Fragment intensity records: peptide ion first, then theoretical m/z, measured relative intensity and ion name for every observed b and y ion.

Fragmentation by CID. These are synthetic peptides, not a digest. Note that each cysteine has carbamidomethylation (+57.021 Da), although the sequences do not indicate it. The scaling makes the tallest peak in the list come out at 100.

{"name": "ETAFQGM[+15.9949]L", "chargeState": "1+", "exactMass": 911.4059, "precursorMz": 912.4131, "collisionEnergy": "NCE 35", "ions": [[279.137, 5, "y2"], [336.159, 12, "y3"], [449.203, 5, "b4"], [464.217, 48, "y4"], [577.262, 34, "b5"], [611.286, 100, "y5"], [634.283, 14, "b6"], [682.323, 53, "y6"], [781.319, 56, "b7"], [783.371, 2, "y7"]]}

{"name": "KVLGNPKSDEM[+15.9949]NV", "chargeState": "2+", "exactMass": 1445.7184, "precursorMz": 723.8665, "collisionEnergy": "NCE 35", "ions": [[341.255, 15, "b3"], [379.165, 10, "y3"], [398.276, 5, "b4"], [508.207, 5, "y4"], [512.319, 25, "b5"], [608.306, 30, "b11 2+"], [609.372, 5, "b6"], [610.285, 10, "y11 2+"], [659.819, 15, "y12 2+"], [665.327, 50, "b12 2+"], [710.266, 10, "y6"], [737.467, 35, "b7"], [824.499, 10, "b8"], [935.414, 100, "y8"], [939.526, 65, "b9"], [1049.457, 15, "y9"], [1068.568, 35, "b10"], [1106.478, 45, "y10"], [1215.604, 15, "b11"], [1219.562, 55, "y11"], [1318.631, 20, "y12"]]}

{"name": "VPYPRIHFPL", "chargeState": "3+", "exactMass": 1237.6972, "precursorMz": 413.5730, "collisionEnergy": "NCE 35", "ions": [[229.155, 7, "y2"], [376.223, 2, "y3"], [432.248, 2, "b7 2+"], [440.264, 2, "y7 2+"], [505.782, 8, "b8 2+"], [521.795, 7, "y8 2+"], [570.322, 100, "y9 2+"], [879.520, 1, "y7"]]}

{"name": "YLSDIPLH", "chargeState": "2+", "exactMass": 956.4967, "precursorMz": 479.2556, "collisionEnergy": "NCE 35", "ions": [[156.077, 2, "y1"], [277.155, 38, "b2"], [341.182, 1, "y6 2+"], [364.187, 6, "b3"], [366.214, 16, "y3"], [397.724, 1, "y7 2+"], [592.298, 7, "b5"], [594.325, 5, "y5"], [681.357, 100, "y6"], [794.441, 2, "y7"], [802.435, 1, "b7"]]}

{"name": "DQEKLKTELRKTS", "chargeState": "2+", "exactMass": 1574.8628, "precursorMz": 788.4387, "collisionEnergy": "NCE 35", "ions": [[244.093, 3, "b2"], [335.193, 4, "y3"], [373.135, 9, "b3"], [481.785, 4, "y8 2+"], [491.294, 8, "y4"], [501.230, 8, "b4"], [538.327, 3, "y9 2+"], [602.375, 28, "y10 2+"], [604.378, 40, "y5"], [614.314, 32, "b5"], [621.346, 6, "b10 2+"], [666.896, 12, "y11 2+"], [685.394, 38, "b11 2+"], [730.925, 100, "y12 2+"], [733.420, 18, "y6"], [735.917, 34, "b12 2+"], [742.409, 12, "b6"], [834.468, 55, "y7"], [843.457, 2, "b7"], [962.563, 58, "y8"], [972.500, 14, "b8"], [1075.647, 45, "y9"], [1085.584, 3, "b9"], [1203.742, 8, "y10"], [1241.685, 5, "b10"], [1332.785, 3, "y11"]]}